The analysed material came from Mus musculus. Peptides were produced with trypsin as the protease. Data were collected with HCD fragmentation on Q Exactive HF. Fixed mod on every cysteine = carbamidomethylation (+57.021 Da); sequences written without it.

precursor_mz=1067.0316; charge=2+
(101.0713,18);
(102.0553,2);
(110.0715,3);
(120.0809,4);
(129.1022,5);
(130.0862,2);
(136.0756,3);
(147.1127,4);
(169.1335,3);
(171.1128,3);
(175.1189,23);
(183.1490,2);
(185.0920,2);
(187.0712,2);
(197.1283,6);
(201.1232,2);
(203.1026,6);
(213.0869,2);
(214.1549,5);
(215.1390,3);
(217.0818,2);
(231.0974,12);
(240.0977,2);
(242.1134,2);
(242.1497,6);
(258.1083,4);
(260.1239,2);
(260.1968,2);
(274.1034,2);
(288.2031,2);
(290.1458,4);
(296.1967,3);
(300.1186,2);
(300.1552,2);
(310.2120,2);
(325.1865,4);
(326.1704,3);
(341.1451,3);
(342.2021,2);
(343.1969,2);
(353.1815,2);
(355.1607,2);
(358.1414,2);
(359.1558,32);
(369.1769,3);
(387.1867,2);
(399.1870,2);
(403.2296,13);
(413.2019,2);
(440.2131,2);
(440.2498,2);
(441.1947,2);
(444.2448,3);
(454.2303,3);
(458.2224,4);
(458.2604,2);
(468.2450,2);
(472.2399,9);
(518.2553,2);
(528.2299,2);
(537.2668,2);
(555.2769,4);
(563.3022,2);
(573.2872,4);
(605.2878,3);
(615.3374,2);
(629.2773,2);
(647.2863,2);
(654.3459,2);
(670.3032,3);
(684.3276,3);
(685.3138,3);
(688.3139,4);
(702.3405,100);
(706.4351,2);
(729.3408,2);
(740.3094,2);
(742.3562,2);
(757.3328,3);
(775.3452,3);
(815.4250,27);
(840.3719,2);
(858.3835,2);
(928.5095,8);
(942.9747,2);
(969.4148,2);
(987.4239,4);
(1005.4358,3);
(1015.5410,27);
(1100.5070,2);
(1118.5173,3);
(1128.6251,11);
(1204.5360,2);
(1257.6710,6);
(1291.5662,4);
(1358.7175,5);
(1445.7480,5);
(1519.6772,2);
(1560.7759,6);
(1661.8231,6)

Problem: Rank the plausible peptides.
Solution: TEQLTDSTEISLLPSDIDR (99%)

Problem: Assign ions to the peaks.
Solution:
y1 175.12
y2 290.15
y3 403.23
y4 518.26
y5 605.29
y6 702.34
y7 815.43
y8 928.51
y9 1015.54
y10 1128.63
y11 1257.67
y12 1358.72
y13 1445.75
y14 1560.78
y15 1661.82
b2 231.10
b3 359.16
b4 472.24
b5 573.29
b6 688.31
b7 775.35
b9 1005.44
b10 1118.52
y6-H2O 684.33
y6-NH3 685.31
y17-H2O^2 942.97
b2-H2O 213.09
b3-H2O 341.15
b4-H2O 454.23
b5-H2O 555.28
b6-H2O 670.30
b7-H2O 757.33
b8-H2O 858.38
b9-H2O 987.42
b10-H2O 1100.51
a2 203.10
a4 444.24
internal PS 185.09
internal LT-H2O 197.13
internal IS 201.12
internal QL-CO 214.15
internal LT 215.14
internal TD 217.08
internal EQ-H2O 240.10
internal QL 242.15
internal EQ 258.11
internal PSD 300.12
internal QLT-H2O 325.19
internal QLT 343.20
internal LPSD 413.20
internal QLTD 458.22
internal PSDID 528.23
Imm-Q 101.07
Imm-E 102.06
Likely interfering peptide: LGESVQDLSSFDEYSSELK/2 at m/z 1067.00, with y1 147.11, b2 171.11, y2 260.20, b3 300.16, b4 387.19, y5 563.30, b7 729.34, y10 1204.54, y11 1291.57, y13 1519.68